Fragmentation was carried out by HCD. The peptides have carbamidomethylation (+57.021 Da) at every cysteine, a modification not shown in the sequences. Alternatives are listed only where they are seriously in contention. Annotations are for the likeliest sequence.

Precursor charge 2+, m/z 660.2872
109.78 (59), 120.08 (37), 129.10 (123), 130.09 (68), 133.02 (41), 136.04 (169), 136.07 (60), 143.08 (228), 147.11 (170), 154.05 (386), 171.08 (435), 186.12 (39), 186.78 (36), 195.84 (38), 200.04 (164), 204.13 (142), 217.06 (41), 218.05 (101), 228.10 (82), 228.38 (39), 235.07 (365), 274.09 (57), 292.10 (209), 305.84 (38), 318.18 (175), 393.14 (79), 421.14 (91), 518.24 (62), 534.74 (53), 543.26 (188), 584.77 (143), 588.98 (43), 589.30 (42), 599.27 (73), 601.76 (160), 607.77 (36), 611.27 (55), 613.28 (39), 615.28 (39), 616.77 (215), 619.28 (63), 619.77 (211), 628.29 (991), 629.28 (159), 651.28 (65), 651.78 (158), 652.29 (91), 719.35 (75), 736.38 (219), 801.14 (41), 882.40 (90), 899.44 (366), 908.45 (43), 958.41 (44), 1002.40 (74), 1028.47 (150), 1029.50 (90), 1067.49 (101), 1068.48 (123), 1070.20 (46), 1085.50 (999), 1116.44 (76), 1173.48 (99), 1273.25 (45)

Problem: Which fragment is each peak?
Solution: 147.11 y1, 204.13 y2, 318.18 y3, 589.30 y5, 736.38 y6, 899.44 y7, 1028.47 y8, 1085.50 y9, 543.26 y9++, 616.77 y10++, 235.07 b2, 292.10 b3, 421.14 b4, 1002.40 b8, 1116.44 b9, 1173.48 b10, 129.10 y1-H2O, 130.09 y1-NH3, 186.12 y2-H2O, 719.35 y6-NH3, 882.40 y7-NH3, 1067.49 y9-H2O, 1068.48 y9-NH3, 534.74 y9-NH3++, 584.77 y10-CH4SO++, 607.77 y10-H2O++, 171.08 b2-CH4SO, 217.06 b2-H2O, 228.10 b3-CH4SO, 274.09 b3-H2O, 393.14 a4, 628.29 prec-CH4SO++, 651.28 prec-H2O++, 651.78 prec-NH3++, 120.08 Imm-F, 136.07 Imm-Y

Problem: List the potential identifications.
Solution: {"SM[Oxidation]GEYFRDNGK": "99%"}